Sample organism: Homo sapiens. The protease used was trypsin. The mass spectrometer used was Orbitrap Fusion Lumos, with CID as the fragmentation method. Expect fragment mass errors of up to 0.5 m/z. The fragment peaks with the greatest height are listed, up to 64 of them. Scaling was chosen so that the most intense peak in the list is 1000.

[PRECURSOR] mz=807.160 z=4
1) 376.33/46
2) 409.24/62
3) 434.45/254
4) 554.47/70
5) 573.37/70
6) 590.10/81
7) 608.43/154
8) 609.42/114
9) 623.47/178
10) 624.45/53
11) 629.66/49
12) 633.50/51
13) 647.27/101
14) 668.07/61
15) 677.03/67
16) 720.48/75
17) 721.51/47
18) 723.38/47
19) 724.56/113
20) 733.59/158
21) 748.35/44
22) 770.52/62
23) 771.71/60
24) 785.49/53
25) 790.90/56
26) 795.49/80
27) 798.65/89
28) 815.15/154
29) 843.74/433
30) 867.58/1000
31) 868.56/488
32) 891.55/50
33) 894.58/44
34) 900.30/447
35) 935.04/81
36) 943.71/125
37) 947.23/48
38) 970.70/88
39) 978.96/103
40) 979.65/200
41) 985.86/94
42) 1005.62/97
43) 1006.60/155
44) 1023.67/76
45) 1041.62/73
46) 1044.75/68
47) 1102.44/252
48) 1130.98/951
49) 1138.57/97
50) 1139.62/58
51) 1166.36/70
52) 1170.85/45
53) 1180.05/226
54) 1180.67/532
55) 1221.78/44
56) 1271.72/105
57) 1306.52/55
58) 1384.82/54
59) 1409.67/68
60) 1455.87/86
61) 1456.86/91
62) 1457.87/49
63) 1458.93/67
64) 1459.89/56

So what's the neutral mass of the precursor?
3224.611 Da, calculated as (m/z − 1.00728) × 4.

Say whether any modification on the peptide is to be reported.
Yes, modified as follows: a TMT 6/10/11-plex tag on the N-terminus.

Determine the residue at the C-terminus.
Arginine (R)

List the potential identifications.
(+229.16)-RNDSIYEASSLYGISAMDGVPFTLHPR
Estimated confidence: confident

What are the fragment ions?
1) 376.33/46 ?
2) 409.24/62 y3
3) 434.45/254 y7++
4) 554.47/70 b7++
5) 573.37/70 ?
6) 590.10/81 b8++
7) 608.43/154 ?
8) 609.42/114 ?
9) 623.47/178 y5
10) 624.45/53 y5 M+1
11) 629.66/49 ?
12) 633.50/51 b9++
13) 647.27/101 ?
14) 668.07/61 ?
15) 677.03/67 b10++
16) 720.48/75 ?
17) 721.51/47 ?
18) 723.38/47 ?
19) 724.56/113 ?
20) 733.59/158 b11++
21) 748.35/44 ?
22) 770.52/62 y6
23) 771.71/60 ?
24) 785.49/53 ?
25) 790.90/56 ?
26) 795.49/80 ?
27) 798.65/89 b5-NH3 or y22-H2O+++
28) 815.15/154 b12++
29) 843.74/433 b13++
30) 867.58/1000 y7
31) 868.56/488 y7 M+1
32) 891.55/50 ?
33) 894.58/44 ?
34) 900.30/447 b14++
35) 935.04/81 ?
36) 943.71/125 b15++
37) 947.23/48 ?
38) 970.70/88 ?
39) 978.96/103 b16++
40) 979.65/200 ?
41) 985.86/94 b25+++
42) 1005.62/97 y9-H2O
43) 1006.60/155 y9-NH3
44) 1023.67/76 y9
45) 1041.62/73 ?
46) 1044.75/68 b17++
47) 1102.44/252 b18++
48) 1130.98/951 b19++
49) 1138.57/97 y10
50) 1139.62/58 y10 M+1
51) 1166.36/70 ?
52) 1170.85/45 ?
53) 1180.05/226 b20++
54) 1180.67/532 ?
55) 1221.78/44 ?
56) 1271.72/105 ?
57) 1306.52/55 y24++
58) 1384.82/54 ?
59) 1409.67/68 ?
60) 1455.87/86 ?
61) 1456.86/91 ?
62) 1457.87/49 ?
63) 1458.93/67 ?
64) 1459.89/56 ?

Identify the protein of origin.
Multivesicular body subunit 12A (MVB12A, Q96EY5), residues 199 to 225.